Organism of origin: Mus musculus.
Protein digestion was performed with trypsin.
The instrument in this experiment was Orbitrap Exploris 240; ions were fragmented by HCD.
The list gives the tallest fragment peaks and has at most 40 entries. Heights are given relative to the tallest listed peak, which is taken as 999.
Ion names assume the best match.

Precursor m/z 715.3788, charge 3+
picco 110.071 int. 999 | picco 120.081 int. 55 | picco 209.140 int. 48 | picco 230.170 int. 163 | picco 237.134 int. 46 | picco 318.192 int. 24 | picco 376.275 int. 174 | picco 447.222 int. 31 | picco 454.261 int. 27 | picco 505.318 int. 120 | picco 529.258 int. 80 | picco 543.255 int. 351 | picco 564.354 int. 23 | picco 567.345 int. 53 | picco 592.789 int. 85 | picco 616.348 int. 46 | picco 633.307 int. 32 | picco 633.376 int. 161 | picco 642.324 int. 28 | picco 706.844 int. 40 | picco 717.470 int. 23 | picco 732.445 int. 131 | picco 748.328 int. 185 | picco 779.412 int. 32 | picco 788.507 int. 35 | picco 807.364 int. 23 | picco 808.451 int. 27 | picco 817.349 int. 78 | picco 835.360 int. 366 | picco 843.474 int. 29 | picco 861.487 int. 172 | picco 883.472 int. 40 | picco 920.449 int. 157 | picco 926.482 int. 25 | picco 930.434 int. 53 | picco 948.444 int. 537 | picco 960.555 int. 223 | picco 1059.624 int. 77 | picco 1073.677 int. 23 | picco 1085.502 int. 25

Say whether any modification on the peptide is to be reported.
Reportable modification: yes; a TMT 6/10/11-plex tag on the N-terminus, carbamidomethylation on C2 and a TMT 6/10/11-plex tag on K14.

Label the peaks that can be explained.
{"376.28": "y1+ +K(+229.16)", "505.32": "y2+ +E", "633.38": "y3+ +Q", "732.45": "y4+ +V", "861.49": "y5+ +E", "960.56": "y6+ +V", "1059.62": "y7+ +V", "447.22": "b2+ +(+229.16)-GC(+57.02)", "633.31": "b3+ +W", "748.33": "b4+ +D", "835.36": "b5+ +S", "948.44": "b6+ +I", "1085.50": "b7+ +H", "543.26": "b7++", "592.79": "b8++ +V", "642.32": "b9++ +V", "706.84": "b10++ +E", "616.35": "y3-NH3+", "843.47": "y5-H2O+", "817.35": "b5-H2O+", "930.43": "b6-H2O+", "807.36": "a5+", "920.45": "a6+", "209.14": "internal-HV-CO", "237.13": "internal-HV", "110.07": "imm H", "230.17": "intact tag"}

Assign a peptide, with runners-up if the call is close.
{"(+229.16)-GC(+57.02)WDSIHVVEVQEK(+229.16)": 0.99}